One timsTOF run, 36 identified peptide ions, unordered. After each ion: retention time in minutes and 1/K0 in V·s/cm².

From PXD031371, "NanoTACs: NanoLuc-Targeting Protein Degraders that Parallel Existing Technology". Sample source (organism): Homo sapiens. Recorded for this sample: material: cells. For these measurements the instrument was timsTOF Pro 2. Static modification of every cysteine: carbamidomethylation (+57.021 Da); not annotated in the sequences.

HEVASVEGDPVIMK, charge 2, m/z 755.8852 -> 1/K0 1.019, RT 54.8 min
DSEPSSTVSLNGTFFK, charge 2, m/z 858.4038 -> 1/K0 1.054, RT 87.4 min
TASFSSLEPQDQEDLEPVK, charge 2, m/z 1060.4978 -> 1/K0 1.162, RT 81.3 min
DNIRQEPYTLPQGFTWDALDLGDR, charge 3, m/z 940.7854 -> 1/K0 0.998, RT 105.4 min
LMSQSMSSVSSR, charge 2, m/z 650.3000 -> 1/K0 0.930, RT 43.6 min
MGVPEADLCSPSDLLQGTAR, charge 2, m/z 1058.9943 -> 1/K0 1.189, RT 93.1 min
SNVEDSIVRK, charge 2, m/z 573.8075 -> 1/K0 0.855, RT 35.7 min
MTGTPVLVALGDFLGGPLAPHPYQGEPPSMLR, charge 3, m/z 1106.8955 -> 1/K0 1.081, RT 115.4 min
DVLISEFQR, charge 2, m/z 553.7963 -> 1/K0 0.861, RT 75.2 min
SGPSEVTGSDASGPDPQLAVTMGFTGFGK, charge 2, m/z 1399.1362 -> 1/K0 1.362, RT 100.1 min
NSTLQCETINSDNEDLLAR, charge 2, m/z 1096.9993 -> 1/K0 1.207, RT 74.3 min
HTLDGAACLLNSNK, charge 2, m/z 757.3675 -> 1/K0 0.995, RT 55.2 min
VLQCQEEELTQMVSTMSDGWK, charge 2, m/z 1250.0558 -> 1/K0 1.278, RT 107.0 min
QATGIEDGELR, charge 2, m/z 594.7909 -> 1/K0 0.881, RT 45.4 min
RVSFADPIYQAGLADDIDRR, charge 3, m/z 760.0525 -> 1/K0 0.992, RT 84.6 min
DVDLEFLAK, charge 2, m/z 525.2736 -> 1/K0 0.838, RT 88.6 min
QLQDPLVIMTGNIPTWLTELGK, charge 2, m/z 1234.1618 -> 1/K0 1.334, RT 118.3 min
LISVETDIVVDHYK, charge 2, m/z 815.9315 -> 1/K0 1.081, RT 77.7 min
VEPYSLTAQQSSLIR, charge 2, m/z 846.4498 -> 1/K0 1.038, RT 76.5 min
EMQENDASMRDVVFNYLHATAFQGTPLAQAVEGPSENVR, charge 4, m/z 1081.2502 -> 1/K0 0.969, RT 108.7 min
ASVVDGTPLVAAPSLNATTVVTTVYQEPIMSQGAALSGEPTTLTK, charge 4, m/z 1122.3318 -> 1/K0 1.283, RT 110.0 min
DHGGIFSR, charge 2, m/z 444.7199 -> 1/K0 0.776, RT 35.3 min
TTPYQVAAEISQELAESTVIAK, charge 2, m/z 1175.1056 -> 1/K0 1.247, RT 114.1 min
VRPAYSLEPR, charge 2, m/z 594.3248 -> 1/K0 0.900, RT 42.1 min
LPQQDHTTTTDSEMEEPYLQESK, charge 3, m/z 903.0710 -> 1/K0 0.947, RT 62.2 min
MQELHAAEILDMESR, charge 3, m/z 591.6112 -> 1/K0 0.798, RT 79.6 min
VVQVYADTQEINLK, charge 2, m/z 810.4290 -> 1/K0 1.064, RT 73.7 min
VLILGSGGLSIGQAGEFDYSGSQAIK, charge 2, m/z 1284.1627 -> 1/K0 1.293, RT 101.6 min
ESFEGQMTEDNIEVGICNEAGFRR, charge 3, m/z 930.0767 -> 1/K0 1.014, RT 89.0 min
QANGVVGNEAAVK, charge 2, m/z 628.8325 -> 1/K0 0.916, RT 37.2 min
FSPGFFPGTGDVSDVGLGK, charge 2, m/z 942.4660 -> 1/K0 1.116, RT 96.1 min
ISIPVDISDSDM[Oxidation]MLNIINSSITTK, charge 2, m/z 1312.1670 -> 1/K0 1.340, RT 111.2 min
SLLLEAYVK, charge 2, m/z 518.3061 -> 1/K0 0.901, RT 82.0 min
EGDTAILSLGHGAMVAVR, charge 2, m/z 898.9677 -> 1/K0 1.158, RT 84.4 min
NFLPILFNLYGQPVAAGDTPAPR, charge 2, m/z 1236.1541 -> 1/K0 1.268, RT 111.5 min
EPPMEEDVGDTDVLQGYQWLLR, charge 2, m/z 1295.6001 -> 1/K0 1.299, RT 109.6 min